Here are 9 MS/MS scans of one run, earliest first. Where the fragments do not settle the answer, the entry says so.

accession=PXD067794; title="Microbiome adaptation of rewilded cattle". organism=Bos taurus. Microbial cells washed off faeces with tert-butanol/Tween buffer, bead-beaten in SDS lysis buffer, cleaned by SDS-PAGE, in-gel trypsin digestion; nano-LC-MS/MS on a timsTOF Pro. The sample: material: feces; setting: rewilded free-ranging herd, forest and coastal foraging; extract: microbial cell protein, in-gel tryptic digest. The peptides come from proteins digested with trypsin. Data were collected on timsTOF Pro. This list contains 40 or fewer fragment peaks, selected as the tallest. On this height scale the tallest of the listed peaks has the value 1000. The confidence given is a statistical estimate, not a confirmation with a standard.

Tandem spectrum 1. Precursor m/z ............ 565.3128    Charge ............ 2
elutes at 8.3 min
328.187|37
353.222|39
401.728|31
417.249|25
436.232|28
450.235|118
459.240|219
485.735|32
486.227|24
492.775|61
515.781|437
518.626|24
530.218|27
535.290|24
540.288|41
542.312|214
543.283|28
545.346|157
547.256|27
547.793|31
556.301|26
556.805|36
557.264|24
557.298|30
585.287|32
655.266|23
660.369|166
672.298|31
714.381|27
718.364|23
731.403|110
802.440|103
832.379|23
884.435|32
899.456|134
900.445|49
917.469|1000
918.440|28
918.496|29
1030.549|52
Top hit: VLS[Formyl]AADKGNVK (fairly confident, 90%)
Monoisotopic mass: 1128.6139 Da | Precursor error: -2.5 ppm | Backbone bonds with an ion: 8 of 10 | Order taken from the database: G8-N9, V10-K11
Interpreted peaks:
m/z 328.187: b3
m/z 401.728: y8 2+
m/z 417.249: y4
m/z 450.235: y9-H2O 2+
m/z 459.240: y9 2+
m/z 515.781: y10 2+
m/z 545.346: y5
m/z 556.301: precursor-H2O 2+
m/z 556.805: precursor-NH3 2+
m/z 585.287: b6
m/z 660.369: y6
m/z 714.381: y7-NH3
m/z 731.403: y7
m/z 802.440: y8
m/z 884.435: b9
m/z 899.456: y9-H2O
m/z 900.445: y9-NH3
m/z 917.469: y9
m/z 1030.549: y10

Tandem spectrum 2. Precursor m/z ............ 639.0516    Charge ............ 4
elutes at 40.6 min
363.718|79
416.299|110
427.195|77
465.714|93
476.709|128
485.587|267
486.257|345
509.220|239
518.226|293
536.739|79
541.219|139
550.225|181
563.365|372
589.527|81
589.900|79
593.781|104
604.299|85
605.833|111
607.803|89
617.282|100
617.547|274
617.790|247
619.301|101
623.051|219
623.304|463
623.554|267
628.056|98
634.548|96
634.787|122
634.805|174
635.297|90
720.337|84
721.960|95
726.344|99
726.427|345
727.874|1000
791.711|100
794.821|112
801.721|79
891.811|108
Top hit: SPEMKDFTM[Dioxidation]PM[Oxidation]QDQLYFIKR (doubtful, 35%); or something unlisted (leaning, 65%)
Interpreted peaks:
m/z 363.718: y5 2+
m/z 416.299: y3
m/z 485.587: y11 3+
m/z 541.219: b9-H2O 2+
m/z 550.225: b9 2+
m/z 563.365: y4
m/z 605.833: y9 2+
m/z 623.051: precursor-CH4SO 4+
m/z 623.304: precursor-CH4SO 4+ M+1
m/z 623.554: precursor-CH4SO 4+ M+2
m/z 634.548: precursor-H2O 4+
m/z 634.787: precursor-NH3 4+
m/z 634.805: precursor-H2O 4+ M+1
m/z 726.427: y5
m/z 727.874: y11 2+

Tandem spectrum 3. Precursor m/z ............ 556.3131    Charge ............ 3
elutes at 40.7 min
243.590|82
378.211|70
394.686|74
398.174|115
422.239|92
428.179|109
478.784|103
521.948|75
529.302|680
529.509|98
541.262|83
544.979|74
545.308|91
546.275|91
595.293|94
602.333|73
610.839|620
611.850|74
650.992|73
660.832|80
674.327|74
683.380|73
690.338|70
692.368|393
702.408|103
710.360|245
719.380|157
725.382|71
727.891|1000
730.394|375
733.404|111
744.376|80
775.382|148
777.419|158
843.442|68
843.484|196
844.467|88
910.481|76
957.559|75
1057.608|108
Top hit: LVAYYTLINAK[Carbamidomethyl]GQR (leaning, 70%); or something unlisted (doubtful, 30%)
Interpreted peaks:
m/z 422.239: y7 2+
m/z 428.179: internal YYT
m/z 478.784: y8 2+
m/z 529.302: y9 2+
m/z 541.262: internal YYTL
m/z 545.308: y4
m/z 602.333: y10-NH3 2+
m/z 610.839: y10 2+
m/z 683.380: y11-H2O 2+
m/z 692.368: y11 2+
m/z 719.380: y12-NH3 2+
m/z 727.891: y12 2+
m/z 730.394: y6
m/z 777.419: y13 2+
m/z 843.484: y7
m/z 1057.608: y9

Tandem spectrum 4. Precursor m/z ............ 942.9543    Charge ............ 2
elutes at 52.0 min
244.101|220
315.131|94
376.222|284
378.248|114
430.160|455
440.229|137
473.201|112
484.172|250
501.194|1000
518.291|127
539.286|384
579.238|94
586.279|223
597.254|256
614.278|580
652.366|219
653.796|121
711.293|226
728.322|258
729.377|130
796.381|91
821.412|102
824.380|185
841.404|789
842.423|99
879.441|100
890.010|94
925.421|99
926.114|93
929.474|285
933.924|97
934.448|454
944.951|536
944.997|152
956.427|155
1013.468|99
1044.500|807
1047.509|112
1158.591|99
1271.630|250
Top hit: [Carbamidomethyl]-GEADALNLDGGYIYTAGK (tentative, 55%); or GE[Carbamidomethyl]ADALNLDGGYIYTAGK (doubtful, 5%); or something unlisted (tentative, 40%)
Interpreted peaks under the best match:
m/z 315.131: b3
m/z 376.222: y4
m/z 430.160: b4
m/z 473.201: a5
m/z 501.194: b5
m/z 539.286: y5
m/z 614.278: b6
m/z 652.366: y6
m/z 711.293: b7-NH3
m/z 728.322: b7
m/z 821.412: y16 2+
m/z 824.380: b8-NH3
m/z 841.404: b8
m/z 929.474: y9
m/z 934.448: precursor-NH3 2+
m/z 956.427: b9
m/z 1013.468: b10
m/z 1044.500: y10
m/z 1271.630: y12

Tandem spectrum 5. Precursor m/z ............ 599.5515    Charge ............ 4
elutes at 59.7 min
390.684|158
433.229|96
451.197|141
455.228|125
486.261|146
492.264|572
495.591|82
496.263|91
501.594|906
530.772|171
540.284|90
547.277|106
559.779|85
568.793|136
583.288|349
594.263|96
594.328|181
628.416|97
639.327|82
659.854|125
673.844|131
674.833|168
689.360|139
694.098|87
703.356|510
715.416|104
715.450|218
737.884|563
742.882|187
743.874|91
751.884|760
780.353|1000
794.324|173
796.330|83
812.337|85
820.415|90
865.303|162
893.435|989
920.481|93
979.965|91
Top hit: AVEHLDDLPGALS[Formyl]ELSDLHAHK (doubtful, 25%); or AVEHLDDLPGALSELS[Formyl]DLHAHK (doubtful, 10%); or something unlisted (leaning, 65%)
Interpreted peaks under the best match:
m/z 390.684: b7 2+
m/z 492.264: y4
m/z 501.594: y14 3+
m/z 559.779: b11 2+
m/z 639.327: y11 2+
m/z 673.844: b13 2+
m/z 674.833: y12 2+
m/z 703.356: y13 2+
m/z 742.882: y14-H2O 2+
m/z 751.884: y14 2+
m/z 780.353: b7
m/z 893.435: b8
m/z 920.481: y8

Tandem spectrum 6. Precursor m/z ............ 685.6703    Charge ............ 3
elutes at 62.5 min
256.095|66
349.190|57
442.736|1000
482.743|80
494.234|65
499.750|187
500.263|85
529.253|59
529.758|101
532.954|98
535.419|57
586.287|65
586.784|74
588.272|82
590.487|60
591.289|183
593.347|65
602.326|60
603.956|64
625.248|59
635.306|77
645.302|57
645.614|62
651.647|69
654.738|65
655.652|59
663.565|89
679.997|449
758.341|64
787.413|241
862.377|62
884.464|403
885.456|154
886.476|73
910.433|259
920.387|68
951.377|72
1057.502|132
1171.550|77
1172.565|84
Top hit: LPTM[Oxidation]EGPPAFNPPVPFN[Deamidated]GR (leaning, 80%); or LP[Oxidation]TMEGPPAFNPPVPFN[Deamidated]GR (doubtful, 5%); or something unlisted (doubtful, 15%)
Interpreted peaks under the best match:
m/z 442.736: y8 2+
m/z 494.234: y4
m/z 499.750: y9 2+
m/z 588.272: b5
m/z 591.289: y5
m/z 645.302: b6
m/z 679.997: precursor-NH3 3+
m/z 787.413: y7
m/z 884.464: y8
m/z 910.433: b9
m/z 1057.502: b10
m/z 1171.550: b11

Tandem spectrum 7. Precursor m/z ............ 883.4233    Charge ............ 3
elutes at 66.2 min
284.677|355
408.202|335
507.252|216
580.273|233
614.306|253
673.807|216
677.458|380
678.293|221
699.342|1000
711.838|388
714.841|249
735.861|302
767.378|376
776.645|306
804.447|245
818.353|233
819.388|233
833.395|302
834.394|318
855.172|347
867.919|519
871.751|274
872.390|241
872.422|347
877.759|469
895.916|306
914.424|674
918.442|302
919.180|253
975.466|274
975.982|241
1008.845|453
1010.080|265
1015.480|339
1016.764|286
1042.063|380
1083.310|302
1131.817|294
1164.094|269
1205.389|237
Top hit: no reliable match

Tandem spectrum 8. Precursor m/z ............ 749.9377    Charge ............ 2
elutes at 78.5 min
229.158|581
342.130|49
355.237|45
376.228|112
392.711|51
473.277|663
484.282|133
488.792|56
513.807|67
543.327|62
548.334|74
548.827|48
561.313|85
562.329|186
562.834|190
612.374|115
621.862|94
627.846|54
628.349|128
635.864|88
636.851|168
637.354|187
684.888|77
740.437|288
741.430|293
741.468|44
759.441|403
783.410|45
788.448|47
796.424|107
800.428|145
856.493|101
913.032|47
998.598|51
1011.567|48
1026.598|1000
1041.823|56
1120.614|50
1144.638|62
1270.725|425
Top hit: LLQEKFPGIPFPL (confident, 99%)
Monoisotopic mass: 1497.8595 Da | Precursor error: +0.9 ppm | Backbone bonds with an ion: 9 of 12 | Protein: Hemopexin (HPX, Q3SZV7) | Location: 132-144 | Taxon: Bos taurus | Order taken from the database: G8-I9, P12-L13
Interpreted peaks:
m/z 229.158: y2
m/z 355.237: b3
m/z 376.228: y3
m/z 473.277: y4
m/z 484.282: b4
m/z 513.807: b9 2+
m/z 562.329: b10 2+
m/z 562.834: b10 2+ M+1
m/z 612.374: b5
m/z 627.846: y11-H2O 2+
m/z 628.349: y11-NH3 2+
m/z 635.864: b11 2+
m/z 636.851: y11 2+
m/z 637.354: y11 2+ M+1
m/z 684.888: y12-NH3 2+
m/z 740.437: y7
m/z 741.430: precursor-NH3 2+
m/z 759.441: b6
m/z 856.493: b7
m/z 1026.598: b9
m/z 1144.638: y10
m/z 1270.725: b11

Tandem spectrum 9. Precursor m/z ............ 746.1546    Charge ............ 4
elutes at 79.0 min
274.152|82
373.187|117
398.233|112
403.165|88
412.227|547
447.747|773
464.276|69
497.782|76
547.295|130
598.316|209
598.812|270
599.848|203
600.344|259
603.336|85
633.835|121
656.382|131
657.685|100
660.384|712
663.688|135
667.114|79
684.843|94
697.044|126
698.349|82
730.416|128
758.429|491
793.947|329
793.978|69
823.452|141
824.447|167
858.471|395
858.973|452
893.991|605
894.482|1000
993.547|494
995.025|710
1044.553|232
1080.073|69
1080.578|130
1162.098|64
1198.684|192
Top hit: GHAAPILYAVW[Oxidation]AEAGFLPESELLNLRK (tentative, 40%); or something unlisted (tentative, 60%)
Interpreted peaks:
m/z 274.152: b6 2+
m/z 373.187: internal AVW[Oxidation]
m/z 412.227: b8 2+
m/z 447.747: b9 2+
m/z 547.295: b6
m/z 598.316: b11 2+
m/z 598.812: b11 2+ M+1
m/z 599.848: y10 2+
m/z 600.344: y10 2+ M+1
m/z 633.835: b12 2+
m/z 656.382: y11 2+
m/z 660.384: b7
m/z 663.688: y17 3+
m/z 698.349: b13 2+
m/z 758.429: y13 2+
m/z 793.947: y14 2+
m/z 823.452: b8
m/z 858.471: y15 2+
m/z 858.973: y15 2+ M+1
m/z 893.991: y16 2+
m/z 894.482: b9
m/z 993.547: b10
m/z 995.025: y17 2+
m/z 1044.553: y18 2+
m/z 1080.073: y19 2+
m/z 1080.578: y19 2+ M+1
m/z 1198.684: y10